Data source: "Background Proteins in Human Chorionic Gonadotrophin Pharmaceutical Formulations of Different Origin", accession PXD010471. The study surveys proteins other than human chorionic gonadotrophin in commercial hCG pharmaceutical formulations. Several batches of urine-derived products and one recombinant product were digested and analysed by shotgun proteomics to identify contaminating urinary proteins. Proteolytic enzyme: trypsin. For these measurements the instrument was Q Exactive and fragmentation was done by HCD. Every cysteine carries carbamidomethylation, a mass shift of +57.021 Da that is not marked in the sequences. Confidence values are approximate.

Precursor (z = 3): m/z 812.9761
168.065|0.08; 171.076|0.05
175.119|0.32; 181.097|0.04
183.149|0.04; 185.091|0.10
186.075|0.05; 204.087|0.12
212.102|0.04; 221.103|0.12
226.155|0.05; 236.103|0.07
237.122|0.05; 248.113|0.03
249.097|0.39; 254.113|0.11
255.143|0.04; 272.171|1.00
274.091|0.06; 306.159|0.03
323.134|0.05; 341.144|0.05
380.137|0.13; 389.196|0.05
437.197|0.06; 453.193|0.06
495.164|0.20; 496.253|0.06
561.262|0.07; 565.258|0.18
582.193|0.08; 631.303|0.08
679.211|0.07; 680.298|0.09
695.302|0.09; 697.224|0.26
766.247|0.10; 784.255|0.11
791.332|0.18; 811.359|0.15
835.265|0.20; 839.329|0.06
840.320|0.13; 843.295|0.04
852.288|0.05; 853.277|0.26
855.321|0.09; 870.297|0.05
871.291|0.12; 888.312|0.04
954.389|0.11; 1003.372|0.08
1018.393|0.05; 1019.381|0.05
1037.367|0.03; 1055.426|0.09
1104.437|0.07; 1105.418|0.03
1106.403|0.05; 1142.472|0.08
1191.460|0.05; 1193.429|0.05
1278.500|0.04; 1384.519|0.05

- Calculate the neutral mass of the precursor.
  2435.906 Da, found by subtracting 1.00728 from the m/z and multiplying the difference by 3.

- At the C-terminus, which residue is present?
  Arginine (R).

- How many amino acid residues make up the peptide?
  21 amino acid residues.

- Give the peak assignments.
  175.119 y1 +R
306.159 y2 +M
437.197 y3 +M
565.258 y4 +Q
680.298 y5 +N[Deamidated]
840.320 y6 +C
1003.372 y7 +Y
1104.437 y8 +T
1191.460 y9 +S
1278.500 y10 +S
888.312 b8
248.113 b2-H2O
249.097 b2-NH3
380.137 b3-NH3
495.164 b4-NH3
582.193 b5-NH3
697.224 b6-NH3
784.255 b7-NH3
870.297 b8-H2O
871.291 b8-NH3

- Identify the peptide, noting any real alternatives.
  {"QHMDSDSSPSSSSTYCN[Deamidated]QMMR": 0.95}

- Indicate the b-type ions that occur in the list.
  b8.

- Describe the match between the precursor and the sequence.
  The calculated m/z comes out at 812.9768, for an error of -0.9 ppm.

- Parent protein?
  Ribonuclease pancreatic (RNASE1, P07998), residues 39 to 59.